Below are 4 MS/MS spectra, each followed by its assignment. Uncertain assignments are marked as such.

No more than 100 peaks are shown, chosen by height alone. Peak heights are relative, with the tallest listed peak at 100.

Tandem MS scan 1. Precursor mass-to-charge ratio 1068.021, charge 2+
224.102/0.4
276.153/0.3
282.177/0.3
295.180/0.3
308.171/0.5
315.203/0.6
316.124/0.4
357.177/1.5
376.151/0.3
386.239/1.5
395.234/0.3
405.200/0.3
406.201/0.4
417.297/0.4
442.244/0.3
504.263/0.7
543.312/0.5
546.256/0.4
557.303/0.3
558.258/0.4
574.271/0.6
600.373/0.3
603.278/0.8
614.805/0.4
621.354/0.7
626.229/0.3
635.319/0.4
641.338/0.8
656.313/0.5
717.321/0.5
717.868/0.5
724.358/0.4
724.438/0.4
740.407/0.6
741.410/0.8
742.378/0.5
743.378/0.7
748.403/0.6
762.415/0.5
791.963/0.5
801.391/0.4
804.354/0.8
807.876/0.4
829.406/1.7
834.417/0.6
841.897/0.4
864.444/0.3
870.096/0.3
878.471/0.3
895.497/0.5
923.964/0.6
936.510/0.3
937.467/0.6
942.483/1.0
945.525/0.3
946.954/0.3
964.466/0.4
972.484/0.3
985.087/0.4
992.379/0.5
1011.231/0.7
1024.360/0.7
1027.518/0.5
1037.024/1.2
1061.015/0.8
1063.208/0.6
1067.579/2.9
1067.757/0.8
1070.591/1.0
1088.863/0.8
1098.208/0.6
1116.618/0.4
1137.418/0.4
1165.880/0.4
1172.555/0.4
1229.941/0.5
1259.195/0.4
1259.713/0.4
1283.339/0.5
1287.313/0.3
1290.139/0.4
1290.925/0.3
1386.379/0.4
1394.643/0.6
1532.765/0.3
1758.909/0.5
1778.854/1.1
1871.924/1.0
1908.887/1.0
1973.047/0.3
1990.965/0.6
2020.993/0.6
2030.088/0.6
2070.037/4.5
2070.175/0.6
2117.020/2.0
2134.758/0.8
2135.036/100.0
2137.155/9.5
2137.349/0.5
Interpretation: NIEVM[Oxidation]NSFELLSHTVEEK
Confidence: 60%
Alternatives: other, probability 40%
Peaks accounted for: 2135.04 prec+ | 829.41 y7+ | 357.18 b3+ | 1778.85 y15+ | 942.48 y8+ | 804.35 b7+ | 603.28 b5+ | 504.26 y4+ | 2020.99 y17+ | 742.38 y6+ | 717.32 b6+ | 724.36 y6-H2O+ | 807.88 b14-NH3++ | 1532.77 y13+ | 405.20 y3+ | 276.15 y2+

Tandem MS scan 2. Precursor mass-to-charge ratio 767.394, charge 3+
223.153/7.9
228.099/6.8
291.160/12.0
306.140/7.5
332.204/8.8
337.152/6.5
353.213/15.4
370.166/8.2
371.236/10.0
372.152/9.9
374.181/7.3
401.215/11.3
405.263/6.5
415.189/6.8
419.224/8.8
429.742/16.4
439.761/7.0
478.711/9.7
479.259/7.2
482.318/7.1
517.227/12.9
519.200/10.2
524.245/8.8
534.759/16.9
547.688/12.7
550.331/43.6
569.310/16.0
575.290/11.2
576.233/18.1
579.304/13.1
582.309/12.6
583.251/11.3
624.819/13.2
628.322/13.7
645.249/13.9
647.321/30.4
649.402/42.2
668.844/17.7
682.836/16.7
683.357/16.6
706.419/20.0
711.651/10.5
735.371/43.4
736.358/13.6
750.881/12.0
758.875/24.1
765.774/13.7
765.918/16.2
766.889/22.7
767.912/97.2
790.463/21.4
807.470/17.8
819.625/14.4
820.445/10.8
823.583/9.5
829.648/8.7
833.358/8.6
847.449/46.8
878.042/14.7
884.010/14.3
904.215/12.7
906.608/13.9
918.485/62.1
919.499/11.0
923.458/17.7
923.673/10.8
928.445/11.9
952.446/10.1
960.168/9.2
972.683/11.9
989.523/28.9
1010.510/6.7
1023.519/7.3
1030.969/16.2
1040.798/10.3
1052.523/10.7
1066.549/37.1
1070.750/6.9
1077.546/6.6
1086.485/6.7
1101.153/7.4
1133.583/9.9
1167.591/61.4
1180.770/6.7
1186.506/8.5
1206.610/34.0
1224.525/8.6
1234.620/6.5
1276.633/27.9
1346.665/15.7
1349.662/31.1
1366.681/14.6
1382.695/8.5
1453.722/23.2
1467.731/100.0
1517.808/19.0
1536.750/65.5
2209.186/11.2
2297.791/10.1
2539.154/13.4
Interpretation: HVTIVVGTSGDTGSAAIESVQGSK
Confidence: 99%
Modified residues: none | Chemical formula: C96H162N28O37 | Calculated mass: 2299.1656 Da | Backbone bonds with an ion: 13 of 23 | From protein: Threonine synthase-like 2 (Thnsl2, Q80W22) | Taxon: Mus musculus | Residues whose order the peaks leave open: H1-V5, S9-G10, G13-S14, I17-V20, G22-S23
Peaks accounted for: 918.49 y9+ | 1167.59 b12+ | 847.45 y8+ | 550.33 b5+ | 649.40 b6+ | 1066.55 b11+ | 1206.61 b13-H2O+ | 1349.66 y14+ | 647.32 b14-H2O++ | 989.52 y10+ | 1453.72 b16+ | 706.42 b7+ | 807.47 b8+ | 682.84 b15-H2O++ | 291.16 y3+ | 401.22 y4-H2O+ | 575.29 b12-H2O++ | 1133.58 y12+ | 419.22 y4+ | 1382.70 b15+ | 1023.52 y22-H2O++ | 1077.55 b23++ | 1234.62 y13+

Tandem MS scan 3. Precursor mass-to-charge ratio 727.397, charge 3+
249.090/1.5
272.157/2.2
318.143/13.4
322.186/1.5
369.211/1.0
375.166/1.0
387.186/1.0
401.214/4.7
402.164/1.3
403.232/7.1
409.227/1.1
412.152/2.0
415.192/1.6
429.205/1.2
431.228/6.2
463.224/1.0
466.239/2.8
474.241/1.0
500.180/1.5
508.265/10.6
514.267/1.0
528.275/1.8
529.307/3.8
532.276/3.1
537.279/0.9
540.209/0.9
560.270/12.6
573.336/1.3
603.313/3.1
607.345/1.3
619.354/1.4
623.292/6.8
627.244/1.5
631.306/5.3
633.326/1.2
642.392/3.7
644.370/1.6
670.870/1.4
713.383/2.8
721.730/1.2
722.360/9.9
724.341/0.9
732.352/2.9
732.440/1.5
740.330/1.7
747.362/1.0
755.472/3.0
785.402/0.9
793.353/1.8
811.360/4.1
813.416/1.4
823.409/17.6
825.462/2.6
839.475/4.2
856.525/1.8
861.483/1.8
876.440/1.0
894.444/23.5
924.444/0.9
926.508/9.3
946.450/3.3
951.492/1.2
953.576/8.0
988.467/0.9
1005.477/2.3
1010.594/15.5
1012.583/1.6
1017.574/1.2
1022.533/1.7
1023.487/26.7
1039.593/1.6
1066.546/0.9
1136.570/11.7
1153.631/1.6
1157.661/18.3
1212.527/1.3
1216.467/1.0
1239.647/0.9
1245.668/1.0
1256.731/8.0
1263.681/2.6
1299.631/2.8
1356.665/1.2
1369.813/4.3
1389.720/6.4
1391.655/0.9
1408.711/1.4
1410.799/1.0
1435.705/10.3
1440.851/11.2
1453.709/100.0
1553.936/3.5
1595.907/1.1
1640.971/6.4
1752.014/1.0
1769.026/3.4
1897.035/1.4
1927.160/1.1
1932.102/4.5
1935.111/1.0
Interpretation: M[Oxidation]TYQSIAIVFGPTLLKPER
Confidence: 99%
Modified residues: oxidation on M1 | Chemical formula: C100H162N24O28S | Calculated mass: 2179.1711 Da | Backbone bonds with an ion: 15 of 18 | From protein: Rho GTPase-activating protein 12 (Arhgap12, Q8C0D4) | Taxon: Mus musculus | Residues whose order the peaks leave open: M1-T2, P17-R19
Peaks accounted for: 1157.66 y10+ | 1010.59 y9+ | 1440.85 y13+ | 1256.73 y11+ | 953.58 y8+ | 1640.97 y15+ | 401.21 y3+ | 1932.10 y17+ | 1369.81 y12+ | 811.36 b7+ | 529.31 y4+ | 642.39 y5+ | 1553.94 y14+ | 1769.03 y16+ | 755.47 y6+ | 412.15 b3+ | 793.35 b7-H2O+ | 856.53 y7+ | 740.33 b6+ | 627.24 b5+ | 249.09 b2+ | 369.21 internal GPTL | 1752.01 y16-NH3+ | 747.36 b7-CH4SO+ | 924.44 b8+ | 540.21 b4+

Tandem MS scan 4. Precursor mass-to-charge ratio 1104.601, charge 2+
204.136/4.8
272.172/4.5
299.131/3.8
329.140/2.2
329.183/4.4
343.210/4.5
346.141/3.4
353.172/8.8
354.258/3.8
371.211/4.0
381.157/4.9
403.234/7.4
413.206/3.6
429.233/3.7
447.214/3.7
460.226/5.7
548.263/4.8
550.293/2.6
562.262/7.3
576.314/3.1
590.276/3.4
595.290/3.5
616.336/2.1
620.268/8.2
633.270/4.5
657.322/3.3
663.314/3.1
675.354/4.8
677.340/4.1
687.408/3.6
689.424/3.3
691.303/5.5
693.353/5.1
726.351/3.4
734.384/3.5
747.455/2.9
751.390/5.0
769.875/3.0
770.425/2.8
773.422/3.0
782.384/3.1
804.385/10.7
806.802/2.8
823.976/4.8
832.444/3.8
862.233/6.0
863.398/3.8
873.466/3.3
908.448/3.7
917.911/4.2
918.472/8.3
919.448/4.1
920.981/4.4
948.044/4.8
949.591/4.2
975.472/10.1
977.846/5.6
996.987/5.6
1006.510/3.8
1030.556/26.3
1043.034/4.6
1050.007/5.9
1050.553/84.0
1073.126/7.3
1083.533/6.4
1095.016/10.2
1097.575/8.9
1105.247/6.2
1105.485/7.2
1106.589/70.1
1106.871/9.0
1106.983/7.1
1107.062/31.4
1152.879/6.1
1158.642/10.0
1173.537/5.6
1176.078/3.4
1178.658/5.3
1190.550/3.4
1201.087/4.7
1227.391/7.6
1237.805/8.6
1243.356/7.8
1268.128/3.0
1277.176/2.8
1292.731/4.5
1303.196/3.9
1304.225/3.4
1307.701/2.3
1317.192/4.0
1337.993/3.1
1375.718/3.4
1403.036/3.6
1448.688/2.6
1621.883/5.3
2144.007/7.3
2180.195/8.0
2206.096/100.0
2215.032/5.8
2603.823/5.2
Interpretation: ASGQAFELILKPPSPISEAPR
Confidence: 90%
Modified residues: none | Chemical formula: C100H162N26O30 | Calculated mass: 2207.1950 Da | Backbone bonds with an ion: 7 of 20 | From protein: Stathmin-2 (Stmn2, P55821) | Taxon: Mus musculus | Residues whose order the peaks leave open: A1-F6, P12-E18, P20-R21
Peaks accounted for: 1050.55 y10+ | 1030.56 b10+ | 804.39 b8+ | 1158.64 b11+ | 562.26 b6+ | 691.30 b7+ | 1178.66 y11+ | 823.98 y15++ | 272.17 y2+ | 343.21 y3+ | 663.31 a7+

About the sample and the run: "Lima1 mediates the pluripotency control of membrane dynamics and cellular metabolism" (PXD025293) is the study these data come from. The biological source of the sample is Mus musculus. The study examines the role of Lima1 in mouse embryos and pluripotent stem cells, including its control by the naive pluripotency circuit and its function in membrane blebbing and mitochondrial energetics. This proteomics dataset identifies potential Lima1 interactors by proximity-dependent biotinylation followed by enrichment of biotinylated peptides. Proximity-biotinylated lysates (1 mg) digested with LysC/trypsin; biotinylated peptides enriched with anti-biotin antibody beads; C18 Stage tips; nanoElute C18 90 min gradient; timsTOF Pro positive mode PASEF. The protease used was trypsin. Instrument used: timsTOF Pro. These are deconvoluted peaks, so an ion of higher charge, the precursor included, can appear at its 1+ m/z.